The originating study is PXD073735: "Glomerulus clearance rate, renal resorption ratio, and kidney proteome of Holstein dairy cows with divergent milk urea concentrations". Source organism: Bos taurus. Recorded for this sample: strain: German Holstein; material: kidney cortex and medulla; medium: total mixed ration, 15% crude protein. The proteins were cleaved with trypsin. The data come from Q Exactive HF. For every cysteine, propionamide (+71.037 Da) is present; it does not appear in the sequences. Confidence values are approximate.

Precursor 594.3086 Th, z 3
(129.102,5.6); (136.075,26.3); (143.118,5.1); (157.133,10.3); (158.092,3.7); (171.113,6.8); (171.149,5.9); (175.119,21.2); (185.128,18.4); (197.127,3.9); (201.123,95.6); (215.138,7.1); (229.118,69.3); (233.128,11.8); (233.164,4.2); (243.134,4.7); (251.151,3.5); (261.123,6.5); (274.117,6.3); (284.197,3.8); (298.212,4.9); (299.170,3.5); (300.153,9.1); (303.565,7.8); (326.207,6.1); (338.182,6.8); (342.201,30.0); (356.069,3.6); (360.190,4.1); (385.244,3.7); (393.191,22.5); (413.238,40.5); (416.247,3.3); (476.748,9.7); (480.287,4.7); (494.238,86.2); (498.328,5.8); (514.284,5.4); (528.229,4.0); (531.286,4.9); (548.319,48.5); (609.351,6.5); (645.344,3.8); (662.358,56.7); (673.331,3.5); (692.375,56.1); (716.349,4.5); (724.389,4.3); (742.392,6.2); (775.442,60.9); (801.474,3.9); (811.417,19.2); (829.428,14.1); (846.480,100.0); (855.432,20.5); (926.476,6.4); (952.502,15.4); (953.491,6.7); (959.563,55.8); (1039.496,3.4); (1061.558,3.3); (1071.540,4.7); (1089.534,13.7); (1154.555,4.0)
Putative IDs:
- IGIELTDSPYVVTSMR	very high, 99%
Mods: none; Elemental formula: C78H129N19O26S; Theoretical neutral mass: 1779.9077 Da; Error: -2.1 ppm; Intensity explained: 38%; Cleavages seen: 11 of 15; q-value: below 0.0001; Source protein: Phosphoenolpyruvate carboxykinase, cytosolic [GTP] (PCK1, Q8HYZ4)
Assigned peaks: 494.238 (y4); 692.375 (y6); 413.238 (b4); 136.075 (Y immonium); 393.191 (y3); 175.119 (y1); 855.432 (y7); 811.417 (b8-18); 952.502 (y8); 829.428 (b8); 1089.534 (b10); 476.748 (y8^2); 300.153 (internal-GIE); 171.113 (b2); 338.182 (y6-17^2); 609.351 (b6-18); 926.476 (b9); 742.392 (b7); 143.118 (a2); 1071.540 (b10-18); 724.389 (b7-18); 360.190 (internal-PYV); 1154.555 (y10); 284.197 (b3); 158.092 (y1-17); 385.244 (a4)
Further peaks fit a co-eluting peptide: DIIALNPLYR, charge 2, m/z 594.34; its peaks: 229.118 (b2); 342.201 (b3); 548.319 (y4); 662.358 (y5); 775.442 (y6); 846.480 (y7); 959.563 (y8)